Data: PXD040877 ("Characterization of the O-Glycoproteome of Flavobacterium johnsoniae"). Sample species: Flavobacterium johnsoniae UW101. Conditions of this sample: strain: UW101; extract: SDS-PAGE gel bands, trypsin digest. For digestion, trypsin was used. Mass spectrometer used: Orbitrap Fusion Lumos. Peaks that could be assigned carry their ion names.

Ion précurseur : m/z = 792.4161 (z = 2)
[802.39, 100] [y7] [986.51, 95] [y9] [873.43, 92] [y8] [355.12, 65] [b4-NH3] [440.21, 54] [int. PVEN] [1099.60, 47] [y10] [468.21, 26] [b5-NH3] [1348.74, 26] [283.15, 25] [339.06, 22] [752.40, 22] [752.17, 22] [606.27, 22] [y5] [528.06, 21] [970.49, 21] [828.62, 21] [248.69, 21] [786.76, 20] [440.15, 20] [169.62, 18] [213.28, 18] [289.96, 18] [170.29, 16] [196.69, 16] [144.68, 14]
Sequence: QADGLIIAPVENSEK (strong)
Modified residues: none | Elemental formula: C68H114N18O25 | Theoretical neutral mass: 1582.8203 Da | Precursor error: -1.6 ppm | Explained intensity: 59% | Species: Flavobacterium johnsoniae | Neutral mass: 1582.818 Da | Residues the ladder does not order: Q1-L5, P9-V10, E11-K15